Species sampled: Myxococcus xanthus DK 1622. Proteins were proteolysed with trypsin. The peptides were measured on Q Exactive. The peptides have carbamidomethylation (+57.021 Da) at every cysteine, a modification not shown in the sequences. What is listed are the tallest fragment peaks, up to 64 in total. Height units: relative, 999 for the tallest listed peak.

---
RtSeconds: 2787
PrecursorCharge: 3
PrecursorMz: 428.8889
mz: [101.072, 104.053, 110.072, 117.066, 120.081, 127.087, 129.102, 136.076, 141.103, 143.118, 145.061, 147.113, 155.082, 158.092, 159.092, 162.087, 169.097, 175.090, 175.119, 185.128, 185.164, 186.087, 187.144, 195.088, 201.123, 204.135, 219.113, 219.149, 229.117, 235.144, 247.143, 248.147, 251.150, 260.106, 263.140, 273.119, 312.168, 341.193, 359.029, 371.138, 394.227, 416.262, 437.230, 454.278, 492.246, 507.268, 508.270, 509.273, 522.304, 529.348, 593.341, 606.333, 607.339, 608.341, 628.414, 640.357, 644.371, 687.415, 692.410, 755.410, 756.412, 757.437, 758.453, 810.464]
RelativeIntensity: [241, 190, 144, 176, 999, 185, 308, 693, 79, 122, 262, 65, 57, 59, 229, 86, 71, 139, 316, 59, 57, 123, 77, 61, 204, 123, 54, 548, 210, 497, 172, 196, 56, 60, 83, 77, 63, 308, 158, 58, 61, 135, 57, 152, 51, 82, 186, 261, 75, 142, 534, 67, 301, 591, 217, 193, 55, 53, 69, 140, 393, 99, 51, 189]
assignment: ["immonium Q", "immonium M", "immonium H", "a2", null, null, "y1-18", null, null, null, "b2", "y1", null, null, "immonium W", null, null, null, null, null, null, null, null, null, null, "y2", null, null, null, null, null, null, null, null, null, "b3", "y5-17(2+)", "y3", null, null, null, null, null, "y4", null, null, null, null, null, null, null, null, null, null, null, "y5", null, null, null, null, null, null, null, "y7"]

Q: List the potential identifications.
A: SGQAMGLWLHGK (prob. 0.99)

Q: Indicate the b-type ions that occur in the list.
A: b2 and b3.